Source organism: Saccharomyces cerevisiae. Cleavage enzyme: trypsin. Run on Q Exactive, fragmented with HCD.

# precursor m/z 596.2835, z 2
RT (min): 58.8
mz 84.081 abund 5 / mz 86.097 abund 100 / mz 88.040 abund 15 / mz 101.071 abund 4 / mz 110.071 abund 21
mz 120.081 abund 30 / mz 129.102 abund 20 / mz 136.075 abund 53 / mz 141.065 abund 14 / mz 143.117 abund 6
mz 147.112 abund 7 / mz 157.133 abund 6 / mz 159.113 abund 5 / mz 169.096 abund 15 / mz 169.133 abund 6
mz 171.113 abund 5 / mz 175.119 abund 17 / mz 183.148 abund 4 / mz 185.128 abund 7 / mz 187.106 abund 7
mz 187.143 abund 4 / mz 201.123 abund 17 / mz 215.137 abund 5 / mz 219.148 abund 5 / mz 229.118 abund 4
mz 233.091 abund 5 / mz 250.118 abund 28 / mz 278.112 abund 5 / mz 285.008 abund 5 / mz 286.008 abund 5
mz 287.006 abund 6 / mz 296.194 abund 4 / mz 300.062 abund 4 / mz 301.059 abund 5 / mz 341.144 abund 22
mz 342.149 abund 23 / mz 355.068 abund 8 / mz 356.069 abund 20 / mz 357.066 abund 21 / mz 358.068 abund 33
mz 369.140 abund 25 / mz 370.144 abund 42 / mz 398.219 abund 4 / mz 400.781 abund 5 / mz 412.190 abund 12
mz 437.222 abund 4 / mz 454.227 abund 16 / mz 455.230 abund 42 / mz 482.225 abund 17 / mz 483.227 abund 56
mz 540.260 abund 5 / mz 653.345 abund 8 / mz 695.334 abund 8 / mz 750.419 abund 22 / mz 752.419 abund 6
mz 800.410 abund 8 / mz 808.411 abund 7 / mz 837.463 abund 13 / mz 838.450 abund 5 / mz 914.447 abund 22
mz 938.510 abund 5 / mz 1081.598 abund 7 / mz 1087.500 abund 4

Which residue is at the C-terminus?
R, that is, arginine.

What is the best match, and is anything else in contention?
NYNFIFMSR (confidence 0.98)

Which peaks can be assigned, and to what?
86.10: imm. L/I | 120.08: imm. F | 136.08: imm. Y | 175.12: y1 | 250.12: a2 | 278.11: b2 | 540.26: y4 | 653.35: y5 | 800.41: y6 | 914.45: y7

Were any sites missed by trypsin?
Missed cleavages: none.

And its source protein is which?
2-acyl-1-lysophosphatidylinositol acyltransferase (CST26, P38226), residues 154 to 162.